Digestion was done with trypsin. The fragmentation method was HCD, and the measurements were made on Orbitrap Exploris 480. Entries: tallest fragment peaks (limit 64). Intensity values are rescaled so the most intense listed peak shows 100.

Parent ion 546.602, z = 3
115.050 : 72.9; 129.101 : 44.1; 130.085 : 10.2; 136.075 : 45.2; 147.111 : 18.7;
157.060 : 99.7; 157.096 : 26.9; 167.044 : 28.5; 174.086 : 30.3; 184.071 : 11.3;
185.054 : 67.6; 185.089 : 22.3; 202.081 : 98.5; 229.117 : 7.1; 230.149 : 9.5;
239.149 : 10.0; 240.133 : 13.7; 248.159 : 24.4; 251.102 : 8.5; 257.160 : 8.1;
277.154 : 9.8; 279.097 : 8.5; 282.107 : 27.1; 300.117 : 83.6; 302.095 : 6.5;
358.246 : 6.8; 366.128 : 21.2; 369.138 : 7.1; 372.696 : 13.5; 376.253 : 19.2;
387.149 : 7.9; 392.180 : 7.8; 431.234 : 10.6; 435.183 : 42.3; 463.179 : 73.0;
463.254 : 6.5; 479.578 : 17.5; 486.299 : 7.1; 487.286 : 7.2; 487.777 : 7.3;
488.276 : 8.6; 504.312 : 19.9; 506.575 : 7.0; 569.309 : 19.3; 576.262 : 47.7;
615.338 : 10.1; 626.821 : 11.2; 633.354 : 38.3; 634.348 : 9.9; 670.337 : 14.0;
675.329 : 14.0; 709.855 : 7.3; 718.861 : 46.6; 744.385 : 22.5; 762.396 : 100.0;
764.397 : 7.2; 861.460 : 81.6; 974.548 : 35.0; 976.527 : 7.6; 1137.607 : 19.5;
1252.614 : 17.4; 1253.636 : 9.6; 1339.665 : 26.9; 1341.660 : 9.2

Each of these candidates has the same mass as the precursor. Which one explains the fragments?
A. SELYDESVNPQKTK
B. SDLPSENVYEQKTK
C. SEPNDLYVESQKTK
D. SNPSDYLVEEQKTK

Which one? D, SNPSDYLVEEQKTK.

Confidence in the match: 0.99
Ion assignments:
129.101: y1-H2O
130.085: y1-NH3
136.075: imm Y
147.111: y1
157.096: PS-CO internal
174.086: a2
184.071: b2-H2O
185.054: b2-NH3
185.089: PS internal
202.081: b2
229.117: VE internal
230.149: y2-H2O
248.159: y2
251.102: DY-CO internal
257.160: QK internal
277.154: YL internal
279.097: DY internal
282.107: b3-NH3
300.117: PSD internal
358.246: y3-H2O
366.128: SDY internal
369.138: b4-NH3
372.696: y6-H2O 2+
376.253: y3
387.149: EEQ internal
392.180: DYL internal
431.234: y7 2+
463.179: PSDY internal
479.578: y12 3+
486.299: y4-H2O
487.286: y4-NH3
487.777: y8 2+
488.276: y8 2+ M+1
504.312: y4
569.309: y9 2+
576.262: PSDYL internal
615.338: y5-H2O
626.821: y10 2+
633.354: y5
670.337: y11 2+
675.329: PSDYLV internal
709.855: y12-H2O 2+
718.861: y12 2+
744.385: y6-H2O
762.396: y6
861.460: y7
974.548: y8
1137.607: y9
1339.665: y11